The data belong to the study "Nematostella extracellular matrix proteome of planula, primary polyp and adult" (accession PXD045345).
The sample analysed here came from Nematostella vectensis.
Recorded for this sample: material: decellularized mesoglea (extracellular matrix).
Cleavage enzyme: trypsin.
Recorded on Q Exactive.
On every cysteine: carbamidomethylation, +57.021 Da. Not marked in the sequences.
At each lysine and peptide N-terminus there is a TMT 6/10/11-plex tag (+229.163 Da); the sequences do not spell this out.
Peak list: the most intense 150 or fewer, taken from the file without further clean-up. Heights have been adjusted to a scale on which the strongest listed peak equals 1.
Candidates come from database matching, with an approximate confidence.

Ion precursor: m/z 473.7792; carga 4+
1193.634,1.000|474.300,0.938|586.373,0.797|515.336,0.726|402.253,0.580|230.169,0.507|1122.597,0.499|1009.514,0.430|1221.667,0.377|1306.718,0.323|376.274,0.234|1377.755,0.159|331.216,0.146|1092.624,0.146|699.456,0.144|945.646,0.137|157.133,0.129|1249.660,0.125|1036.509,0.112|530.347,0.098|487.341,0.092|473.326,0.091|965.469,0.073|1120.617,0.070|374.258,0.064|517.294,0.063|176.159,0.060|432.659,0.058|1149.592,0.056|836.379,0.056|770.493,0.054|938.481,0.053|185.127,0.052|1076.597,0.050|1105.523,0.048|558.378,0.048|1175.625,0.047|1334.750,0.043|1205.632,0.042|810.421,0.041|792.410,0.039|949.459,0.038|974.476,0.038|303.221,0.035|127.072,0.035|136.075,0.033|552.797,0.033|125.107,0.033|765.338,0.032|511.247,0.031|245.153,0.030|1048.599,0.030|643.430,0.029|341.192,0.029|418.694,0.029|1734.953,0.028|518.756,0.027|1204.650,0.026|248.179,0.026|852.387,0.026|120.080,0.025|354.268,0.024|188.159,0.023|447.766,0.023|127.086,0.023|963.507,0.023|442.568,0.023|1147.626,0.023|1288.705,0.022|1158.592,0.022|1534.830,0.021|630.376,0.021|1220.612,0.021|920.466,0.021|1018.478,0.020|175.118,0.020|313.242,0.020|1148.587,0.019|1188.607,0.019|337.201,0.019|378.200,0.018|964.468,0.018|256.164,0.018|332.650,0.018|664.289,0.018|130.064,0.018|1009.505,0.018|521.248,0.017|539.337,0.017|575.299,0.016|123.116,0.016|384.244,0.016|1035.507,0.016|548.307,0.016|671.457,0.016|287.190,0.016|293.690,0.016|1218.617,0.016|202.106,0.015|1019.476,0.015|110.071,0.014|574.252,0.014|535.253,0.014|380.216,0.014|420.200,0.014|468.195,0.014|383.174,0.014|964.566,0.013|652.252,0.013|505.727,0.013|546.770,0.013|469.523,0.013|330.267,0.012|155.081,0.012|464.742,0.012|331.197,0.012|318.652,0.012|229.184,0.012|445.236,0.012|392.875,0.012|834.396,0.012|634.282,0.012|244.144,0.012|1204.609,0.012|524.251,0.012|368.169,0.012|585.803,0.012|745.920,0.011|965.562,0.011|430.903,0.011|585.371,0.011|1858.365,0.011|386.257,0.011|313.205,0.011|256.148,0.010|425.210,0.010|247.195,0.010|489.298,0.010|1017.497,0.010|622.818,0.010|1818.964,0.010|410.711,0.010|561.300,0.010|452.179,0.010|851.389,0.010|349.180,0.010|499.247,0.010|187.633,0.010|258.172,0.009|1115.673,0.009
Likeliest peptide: TALALAIAQELGPK plus a potassium ion in place of a proton (+37.956 Da), site not determined [90%]
Source protein: RuvB-like helicase (NEMVEDRAFT_v1g186514, A7S760)
Interpreted peaks:
- 1193.63: y9
- 586.37: b4
- 515.34: b3
- 402.25: b2
- 230.17: tag ion
- 1122.60: y8
- 1009.51: y7
- 1221.67: a10
- 1306.72: y10
- 376.27: y1
- 1377.76: y11
- 331.22: b1
- 699.46: b5
- 157.13: internal-AL-28
- 1249.66: b10
- 530.35: y3
- 487.34: a3
- 374.26: a2
- 770.49: b6
- 938.48: y6
- 185.13: internal-AL
- 558.38: a4
- 1175.63: y9-18
- 810.42: y5
- 792.41: y5-18
- 303.22: a1
- 552.80: y8-18^2+
- 643.43: y4
- 127.09: internal-GP-28
- 1288.71: y10-18
- 256.16: internal-ALA
- 384.24: b2-18
- 671.46: a5
- 469.52: parent-17^4+
- 155.08: internal-GP
- 745.92: y12^2+